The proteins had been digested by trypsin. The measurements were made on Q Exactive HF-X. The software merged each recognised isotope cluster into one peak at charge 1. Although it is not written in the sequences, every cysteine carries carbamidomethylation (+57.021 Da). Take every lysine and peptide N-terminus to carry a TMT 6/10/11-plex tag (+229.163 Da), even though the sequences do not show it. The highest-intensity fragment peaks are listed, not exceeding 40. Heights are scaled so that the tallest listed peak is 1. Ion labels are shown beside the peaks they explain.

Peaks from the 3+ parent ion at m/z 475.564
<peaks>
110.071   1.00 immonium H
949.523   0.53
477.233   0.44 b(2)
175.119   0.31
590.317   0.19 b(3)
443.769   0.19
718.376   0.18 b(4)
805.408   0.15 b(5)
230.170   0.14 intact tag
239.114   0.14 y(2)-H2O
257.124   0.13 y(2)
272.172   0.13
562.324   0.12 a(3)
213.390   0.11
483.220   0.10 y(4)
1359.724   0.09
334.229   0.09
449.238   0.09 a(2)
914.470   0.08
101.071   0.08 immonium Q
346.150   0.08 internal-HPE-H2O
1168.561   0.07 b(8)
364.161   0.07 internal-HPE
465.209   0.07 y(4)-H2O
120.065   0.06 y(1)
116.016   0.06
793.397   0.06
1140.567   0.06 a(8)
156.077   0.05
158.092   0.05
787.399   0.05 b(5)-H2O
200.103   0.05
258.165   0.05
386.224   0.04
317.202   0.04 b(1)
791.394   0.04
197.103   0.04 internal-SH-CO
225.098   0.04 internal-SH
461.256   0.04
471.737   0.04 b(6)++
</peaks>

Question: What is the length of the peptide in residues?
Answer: A total of 10 residues.

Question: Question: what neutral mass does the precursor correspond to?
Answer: 1423.670 Da, found by subtracting 1.00728 from the m/z and multiplying the difference by 3.

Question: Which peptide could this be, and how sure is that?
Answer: SCLQSHPEHT (confidence 99%)